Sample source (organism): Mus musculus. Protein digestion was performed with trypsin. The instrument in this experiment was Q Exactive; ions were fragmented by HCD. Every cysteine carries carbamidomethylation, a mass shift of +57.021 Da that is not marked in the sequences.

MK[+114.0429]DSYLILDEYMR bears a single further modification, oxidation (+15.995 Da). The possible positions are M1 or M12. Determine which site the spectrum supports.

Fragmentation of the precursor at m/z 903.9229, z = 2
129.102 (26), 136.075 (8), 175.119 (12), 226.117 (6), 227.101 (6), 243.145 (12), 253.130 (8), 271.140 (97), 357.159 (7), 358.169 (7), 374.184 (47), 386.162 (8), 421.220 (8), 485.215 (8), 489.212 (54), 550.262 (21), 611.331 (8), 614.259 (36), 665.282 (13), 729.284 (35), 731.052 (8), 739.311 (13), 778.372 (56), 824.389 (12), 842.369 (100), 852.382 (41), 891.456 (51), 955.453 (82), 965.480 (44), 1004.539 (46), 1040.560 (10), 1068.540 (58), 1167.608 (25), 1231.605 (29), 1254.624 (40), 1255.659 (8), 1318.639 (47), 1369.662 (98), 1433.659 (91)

The modified site is M12, giving MK[+114.0429]DSYLILDEYM[+15.9949]R. y6 at 842.369, y7 at 955.453 and y11 at 1433.659: consistent with M12, not with M1.

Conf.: confident
Peaks accounted for: 136.075 is Y immonium; 175.119 is y1; 357.159 is b2-NH3; 358.169 is int. K[+114.0429]D; 374.184 is b2; 421.220 is y3-CH4SO; 485.215 is y3; 489.212 is b3; 550.262 is y4-CH4SO; 614.259 is y4; 729.284 is y5; 739.311 is b5; 778.372 is y6-CH4SO; 842.369 is y6; 852.382 is b6; 891.456 is y7-CH4SO; 955.453 is y7; 965.480 is b7; 1004.539 is y8-CH4SO; 1068.540 is y8; 1167.608 is y9-CH4SO; 1231.605 is y9; 1318.639 is y10; 1369.662 is y11-CH4SO; 1433.659 is y11